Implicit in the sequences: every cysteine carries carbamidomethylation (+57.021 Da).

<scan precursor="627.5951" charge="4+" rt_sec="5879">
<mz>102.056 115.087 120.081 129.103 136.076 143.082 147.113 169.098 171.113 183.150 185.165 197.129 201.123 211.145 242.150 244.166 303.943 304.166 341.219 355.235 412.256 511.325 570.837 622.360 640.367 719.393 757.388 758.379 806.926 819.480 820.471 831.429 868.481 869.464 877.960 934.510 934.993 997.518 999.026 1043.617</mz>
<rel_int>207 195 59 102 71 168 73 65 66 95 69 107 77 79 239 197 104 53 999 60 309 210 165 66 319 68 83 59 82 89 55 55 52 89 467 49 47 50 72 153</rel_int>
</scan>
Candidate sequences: {"AAVLW[+3.9949]ELHKPFTIEDIEVAPPK": 0.80, "something unlisted": 0.20}
Peak annotations:
mz,ion
102.06,immonium E
115.09,a2+
120.08,immonium F
129.10,y1-H2O+
143.08,b2+
147.11,y1+
169.10,int AP
171.11,y3++
242.15,b3+
244.17,y2+
304.17,int LW[+3.9949]
341.22,y3+
355.24,b4+
412.26,y4+
511.33,y5+
622.36,y6-H2O+
640.37,y6+
719.39,y13-H2O++
868.48,y8+
877.96,b15++
934.51,b16++
997.52,y9+
999.03,b17++

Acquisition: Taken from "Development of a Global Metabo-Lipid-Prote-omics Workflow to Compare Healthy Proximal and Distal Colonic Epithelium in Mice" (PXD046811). The sample comes from Mus musculus. MTBE/MeOH/NH4Cl extraction; protein pellet lysed in urea, reduced, alkylated, trypsin digested, C18 desalted; nanoLC Q Exactive HF-X, DDA, positive mode. Sample details: genotype: wild type; health: healthy. The digesting enzyme was trypsin. Run on Q Exactive HF-X, fragmented with HCD.